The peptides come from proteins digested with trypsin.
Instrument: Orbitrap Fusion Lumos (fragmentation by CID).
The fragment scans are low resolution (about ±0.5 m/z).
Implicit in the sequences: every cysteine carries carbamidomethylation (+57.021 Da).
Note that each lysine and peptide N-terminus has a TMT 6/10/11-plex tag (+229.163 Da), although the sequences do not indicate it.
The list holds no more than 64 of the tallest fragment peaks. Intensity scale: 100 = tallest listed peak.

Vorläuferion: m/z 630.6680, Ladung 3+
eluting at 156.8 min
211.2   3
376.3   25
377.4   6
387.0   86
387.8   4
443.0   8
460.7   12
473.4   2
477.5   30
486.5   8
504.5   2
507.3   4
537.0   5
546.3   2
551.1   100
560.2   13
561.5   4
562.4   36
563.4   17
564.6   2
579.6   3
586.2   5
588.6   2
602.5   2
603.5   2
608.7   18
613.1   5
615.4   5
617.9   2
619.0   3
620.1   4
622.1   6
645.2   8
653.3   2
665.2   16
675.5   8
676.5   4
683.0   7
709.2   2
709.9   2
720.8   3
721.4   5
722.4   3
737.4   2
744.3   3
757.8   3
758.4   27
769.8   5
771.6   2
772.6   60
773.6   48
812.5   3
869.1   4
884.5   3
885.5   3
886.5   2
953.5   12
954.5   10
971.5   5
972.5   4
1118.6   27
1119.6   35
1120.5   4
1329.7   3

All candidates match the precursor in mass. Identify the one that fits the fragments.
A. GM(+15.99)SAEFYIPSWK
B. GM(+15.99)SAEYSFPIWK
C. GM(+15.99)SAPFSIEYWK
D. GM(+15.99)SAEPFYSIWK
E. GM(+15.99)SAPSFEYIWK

B, that is, GM(+15.99)SAEYSFPIWK.

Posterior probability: 0.99
Annotation: 376.3 y1, 377.4 y1 iso1, 387.0 y4^2, 460.7 y5^2, 477.5 b7-18^2, 486.5 b7^2, 551.1 b8-18^2, 560.2 b8^2, 562.4 y2, 563.4 y2 iso1, 608.7 b9^2, 665.2 b10^2, 675.5 y3, 721.4 b5, 722.4 b5 iso1, 772.6 y4, 884.5 b6, 953.5 b7-18, 971.5 b7, 972.5 b7 iso1, 1118.6 b8